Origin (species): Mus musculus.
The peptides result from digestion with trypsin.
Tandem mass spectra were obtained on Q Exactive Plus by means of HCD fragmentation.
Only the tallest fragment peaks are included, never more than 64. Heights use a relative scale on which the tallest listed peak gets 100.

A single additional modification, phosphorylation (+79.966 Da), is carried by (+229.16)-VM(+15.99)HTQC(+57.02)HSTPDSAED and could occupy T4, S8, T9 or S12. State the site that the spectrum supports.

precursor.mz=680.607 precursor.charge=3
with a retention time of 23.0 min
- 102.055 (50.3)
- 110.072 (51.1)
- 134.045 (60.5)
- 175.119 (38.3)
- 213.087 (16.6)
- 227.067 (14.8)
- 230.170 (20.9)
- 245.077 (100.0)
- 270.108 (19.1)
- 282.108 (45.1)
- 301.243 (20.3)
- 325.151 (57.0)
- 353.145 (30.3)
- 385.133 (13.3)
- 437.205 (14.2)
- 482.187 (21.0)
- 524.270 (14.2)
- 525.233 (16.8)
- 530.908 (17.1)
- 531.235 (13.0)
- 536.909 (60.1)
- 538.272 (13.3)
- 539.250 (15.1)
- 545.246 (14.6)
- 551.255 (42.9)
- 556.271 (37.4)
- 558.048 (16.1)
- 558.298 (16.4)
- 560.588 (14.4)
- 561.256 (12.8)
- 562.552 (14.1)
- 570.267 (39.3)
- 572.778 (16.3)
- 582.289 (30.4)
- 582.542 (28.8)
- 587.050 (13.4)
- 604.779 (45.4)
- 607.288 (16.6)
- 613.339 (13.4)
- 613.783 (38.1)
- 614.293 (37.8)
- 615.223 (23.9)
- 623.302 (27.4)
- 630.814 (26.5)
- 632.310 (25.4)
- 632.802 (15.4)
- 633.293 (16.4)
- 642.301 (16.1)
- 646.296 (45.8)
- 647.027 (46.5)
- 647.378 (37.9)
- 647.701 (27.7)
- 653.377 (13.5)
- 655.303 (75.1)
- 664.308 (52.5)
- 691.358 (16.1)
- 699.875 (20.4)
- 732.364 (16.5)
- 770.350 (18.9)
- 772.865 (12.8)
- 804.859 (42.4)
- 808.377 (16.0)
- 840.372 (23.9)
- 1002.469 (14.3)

S12 fits b9^2 at 664.308 and b11^2 at 770.350; the alternative, T9, fails to. The evidence from b8^2 at 613.783, b9^2 at 664.308 and b11^2 at 770.350 fits S12 and not S8. b7^2 at 570.267, b8^2 at 613.783 and b9^2 at 664.308 can be matched with the modification on S12, but not with it on T4. The modified site is S12, giving (+229.16)-VM(+15.99)HTQC(+57.02)HSTPDS(+79.97)AED.

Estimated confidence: very likely
Competing matches: (+229.16)-VM(+15.99)HTQC(+57.02)HST(+79.97)PDSAED (long shot)
Marked peaks, taking the likeliest candidate: 102.055 imm. E | 110.072 imm. H | 134.045 y1 | 230.170 intact tag | 245.077 y2-H2O | 301.243 a1 | 561.256 b7-H2O^2 | 570.267 b7^2 | 604.779 b8-H2O^2 | 613.339 b3 | 613.783 b8^2 | 615.223 y6-H3PO4 | 655.303 b9-H2O^2 | 664.308 b9^2 | 770.350 b11^2 | 804.859 b12-H3PO4^2 | 840.372 b13-H3PO4^2 | 1002.469 b6